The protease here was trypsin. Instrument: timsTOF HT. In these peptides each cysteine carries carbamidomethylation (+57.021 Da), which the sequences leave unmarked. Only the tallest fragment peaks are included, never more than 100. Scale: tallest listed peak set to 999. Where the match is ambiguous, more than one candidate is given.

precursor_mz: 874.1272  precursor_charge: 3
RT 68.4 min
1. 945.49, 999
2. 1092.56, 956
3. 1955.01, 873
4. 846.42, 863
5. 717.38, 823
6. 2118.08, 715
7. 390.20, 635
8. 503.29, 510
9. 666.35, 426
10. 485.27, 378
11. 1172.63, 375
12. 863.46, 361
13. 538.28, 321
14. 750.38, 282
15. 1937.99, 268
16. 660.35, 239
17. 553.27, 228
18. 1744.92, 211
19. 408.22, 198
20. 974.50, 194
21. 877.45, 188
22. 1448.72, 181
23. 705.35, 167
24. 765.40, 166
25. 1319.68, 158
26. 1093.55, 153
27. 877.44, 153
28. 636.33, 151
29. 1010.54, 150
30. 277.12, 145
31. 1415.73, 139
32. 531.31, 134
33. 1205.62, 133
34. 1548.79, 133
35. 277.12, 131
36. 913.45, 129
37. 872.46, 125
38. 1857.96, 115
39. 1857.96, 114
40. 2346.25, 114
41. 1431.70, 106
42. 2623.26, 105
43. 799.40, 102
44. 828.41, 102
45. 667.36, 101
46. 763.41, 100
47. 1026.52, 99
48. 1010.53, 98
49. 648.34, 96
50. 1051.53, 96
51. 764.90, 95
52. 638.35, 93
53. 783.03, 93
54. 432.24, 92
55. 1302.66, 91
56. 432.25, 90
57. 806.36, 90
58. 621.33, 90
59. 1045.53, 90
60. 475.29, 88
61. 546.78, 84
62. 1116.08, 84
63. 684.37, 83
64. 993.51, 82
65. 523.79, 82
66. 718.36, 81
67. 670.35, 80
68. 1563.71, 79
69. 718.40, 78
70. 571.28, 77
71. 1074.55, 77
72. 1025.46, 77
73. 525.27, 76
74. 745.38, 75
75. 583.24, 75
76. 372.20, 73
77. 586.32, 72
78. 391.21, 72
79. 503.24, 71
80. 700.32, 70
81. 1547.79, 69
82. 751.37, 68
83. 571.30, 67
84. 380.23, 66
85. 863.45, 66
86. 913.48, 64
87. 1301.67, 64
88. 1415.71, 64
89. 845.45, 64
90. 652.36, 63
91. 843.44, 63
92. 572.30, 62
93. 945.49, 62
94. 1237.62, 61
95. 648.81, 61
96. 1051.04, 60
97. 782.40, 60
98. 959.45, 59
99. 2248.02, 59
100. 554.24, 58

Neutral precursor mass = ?
Applying (m/z − 1.00728) × 3 yields 2619.360 Da.

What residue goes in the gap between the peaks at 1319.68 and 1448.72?
Delta = 129.04; match: glutamate (E) (residue mass 129.04).

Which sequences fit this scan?
EFIIYPNPVVENLFVEGEVGEVK
ID confidence: 0.99

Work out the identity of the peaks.
* 432.25 = y4
* 531.31 = y5 +V
* 660.35 = y6 +E
* 717.38 = y7 +G
* 846.42 = y8 +E
* 945.49 = y9 +V
* 1092.56 = y10 +F
* 546.78 = y10^2
* 1205.62 = y11 +L
* 1319.68 = y12 +N
* 1448.72 = y13 +E
* 1547.79 = y14 +V
* 872.46 = y16^2 +PV
* 1857.96 = y17 +N
* 1955.01 = y18 +P
* 2118.08 = y19 +Y
* 1116.08 = y20^2 +I
* 277.12 = b2 +EF
* 390.20 = b3 +I
* 503.29 = b4 +I
* 666.35 = b5 +Y
* 763.41 = b6 +P
* 877.45 = b7 +N
* 974.50 = b8 +P
* 1172.63 = b10 +VV
* 1301.67 = b11 +E
* 1415.73 = b12 +N
* 828.41 = y8-H2O
* 1074.55 = y10-H2O
* 1302.66 = y12-NH3
* 1431.70 = y13-NH3
* 765.40 = y14-H2O^2
* 863.46 = y16-H2O^2
* 1937.99 = y18-NH3
* 1051.04 = y19-NH3^2
* 372.20 = b3-H2O
* 485.27 = b4-H2O
* 648.34 = b5-H2O
* 745.38 = b6-H2O
* 475.29 = a4
* 638.35 = a5
* 408.22 = PNPV internal
* 636.33 = PNPVVE internal